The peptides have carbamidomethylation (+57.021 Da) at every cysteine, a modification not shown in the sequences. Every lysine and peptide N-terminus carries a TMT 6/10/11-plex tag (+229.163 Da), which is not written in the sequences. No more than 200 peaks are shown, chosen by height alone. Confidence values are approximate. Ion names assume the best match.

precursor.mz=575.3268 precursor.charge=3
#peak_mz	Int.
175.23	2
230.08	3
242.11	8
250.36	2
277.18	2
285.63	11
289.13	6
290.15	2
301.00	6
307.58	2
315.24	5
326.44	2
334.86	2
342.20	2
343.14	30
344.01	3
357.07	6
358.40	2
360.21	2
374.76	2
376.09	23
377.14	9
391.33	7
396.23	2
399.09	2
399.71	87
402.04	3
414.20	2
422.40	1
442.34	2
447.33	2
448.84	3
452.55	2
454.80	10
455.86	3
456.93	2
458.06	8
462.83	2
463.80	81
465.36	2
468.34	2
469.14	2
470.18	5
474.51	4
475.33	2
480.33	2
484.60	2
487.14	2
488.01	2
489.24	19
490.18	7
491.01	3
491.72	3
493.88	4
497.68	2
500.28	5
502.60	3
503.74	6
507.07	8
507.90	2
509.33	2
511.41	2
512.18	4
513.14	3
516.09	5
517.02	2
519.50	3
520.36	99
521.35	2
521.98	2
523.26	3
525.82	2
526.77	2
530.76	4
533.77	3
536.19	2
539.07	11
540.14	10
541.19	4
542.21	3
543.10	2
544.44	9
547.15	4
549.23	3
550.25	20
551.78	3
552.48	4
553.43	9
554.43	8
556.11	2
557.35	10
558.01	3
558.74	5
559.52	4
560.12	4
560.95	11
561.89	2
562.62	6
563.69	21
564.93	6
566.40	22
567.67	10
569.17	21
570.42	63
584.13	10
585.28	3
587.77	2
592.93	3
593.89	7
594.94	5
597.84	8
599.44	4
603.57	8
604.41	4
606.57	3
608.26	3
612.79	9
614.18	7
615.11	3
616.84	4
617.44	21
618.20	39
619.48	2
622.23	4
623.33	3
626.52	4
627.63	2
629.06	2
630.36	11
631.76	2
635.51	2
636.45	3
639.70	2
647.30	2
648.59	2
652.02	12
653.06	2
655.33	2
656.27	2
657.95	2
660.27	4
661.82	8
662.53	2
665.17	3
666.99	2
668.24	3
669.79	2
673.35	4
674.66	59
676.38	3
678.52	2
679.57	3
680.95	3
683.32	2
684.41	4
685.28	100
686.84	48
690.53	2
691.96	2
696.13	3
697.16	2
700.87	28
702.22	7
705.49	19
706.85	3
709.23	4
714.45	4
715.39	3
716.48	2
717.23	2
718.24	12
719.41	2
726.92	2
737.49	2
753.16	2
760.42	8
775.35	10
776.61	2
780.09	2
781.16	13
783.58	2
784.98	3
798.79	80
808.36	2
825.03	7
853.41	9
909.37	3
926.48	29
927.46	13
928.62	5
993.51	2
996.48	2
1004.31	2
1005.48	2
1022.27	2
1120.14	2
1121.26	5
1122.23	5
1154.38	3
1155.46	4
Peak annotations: 285.63 -> y5^2, 289.13 -> y2, 343.14 -> y6^2 or b5^2, 399.71 -> y7^2, 454.80 -> b7-18^2 or y8-18^2, 463.80 -> y8^2 or b7^2, 500.28 -> b3, 520.36 -> y9^2 or b8^2, 570.42 -> y5, 612.79 -> y11^2, 617.44 -> b10-18^2, 685.28 -> y6 or b5, 718.24 -> b12^2, 775.35 -> b13^2, 926.48 -> y8 or b7
Leading candidate: NGVNALQLDPALNR
Conf.: 0.99
Also possible: nothing close
PTMs: only the fixed ones
Chemical formula: C71[13C]4H127N22[15N]O23
Theoretical neutral mass: 1722.9580 Da
Backbone bonds with an ion: 5 of 13
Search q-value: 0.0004
Precursor neutral mass: 1722.959 Da
Order not shown by the fragments: N1-V3, N4-Q7, L8-D9, P10-L12

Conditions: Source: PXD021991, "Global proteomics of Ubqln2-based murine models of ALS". Species listed for the study: Homo sapiens and Mus musculus. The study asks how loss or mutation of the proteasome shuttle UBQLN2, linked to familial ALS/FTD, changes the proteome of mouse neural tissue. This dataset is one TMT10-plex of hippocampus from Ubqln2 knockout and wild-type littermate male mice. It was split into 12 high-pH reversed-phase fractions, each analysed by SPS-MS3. Experimental condition: material: hippocampus; tmt channels: Ubqln2 knockout and wild type littermates mixed; method: TMT10-plex SPS-MS3, Orbitrap Fusion; fraction: 5. Peptides were produced with trypsin as the protease. The data were collected using CID fragmentation. Fragments were measured at unit resolution, so match them within 0.5 m/z.